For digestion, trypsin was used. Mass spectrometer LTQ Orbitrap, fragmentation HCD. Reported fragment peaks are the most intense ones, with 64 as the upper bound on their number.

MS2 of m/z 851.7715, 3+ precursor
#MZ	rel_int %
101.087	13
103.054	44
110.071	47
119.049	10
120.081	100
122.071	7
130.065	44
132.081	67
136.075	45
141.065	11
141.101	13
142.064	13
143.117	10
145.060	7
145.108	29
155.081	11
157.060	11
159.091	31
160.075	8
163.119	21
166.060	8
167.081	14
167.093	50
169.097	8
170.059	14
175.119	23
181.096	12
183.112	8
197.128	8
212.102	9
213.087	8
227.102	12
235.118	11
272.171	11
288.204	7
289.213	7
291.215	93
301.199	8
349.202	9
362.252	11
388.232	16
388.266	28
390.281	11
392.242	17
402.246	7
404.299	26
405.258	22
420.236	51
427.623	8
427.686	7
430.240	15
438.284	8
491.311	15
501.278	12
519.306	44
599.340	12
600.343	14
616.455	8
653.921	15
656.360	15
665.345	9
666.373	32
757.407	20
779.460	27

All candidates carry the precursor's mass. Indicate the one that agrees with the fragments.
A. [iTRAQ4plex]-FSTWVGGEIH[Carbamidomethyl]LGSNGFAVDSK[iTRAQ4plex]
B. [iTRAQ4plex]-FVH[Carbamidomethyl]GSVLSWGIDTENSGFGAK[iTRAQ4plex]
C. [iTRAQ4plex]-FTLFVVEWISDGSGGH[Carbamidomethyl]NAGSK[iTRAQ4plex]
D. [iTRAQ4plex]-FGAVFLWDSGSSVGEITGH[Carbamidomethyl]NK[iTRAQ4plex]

Option D. The b and y ions that match come to 1 for A, 2 for B, 1 for C and 11 for D.

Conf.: fairly confident, 90%
Marked peaks:
y(1): 291.215
y(2): 405.258
y(3): 599.340
y(4): 656.360
y(5): 757.407
y(11)^2: 665.345
b(2): 349.202
b(3): 420.236
b(4): 519.306
b(5): 666.373
b(6): 779.460
y(2)-NH3: 388.232
a(3): 392.242
a(4): 491.311
internal-SG: 145.060
Imm-H: 110.071
Imm-F: 120.081
Imm-W: 159.091
cleaved tag: 145.108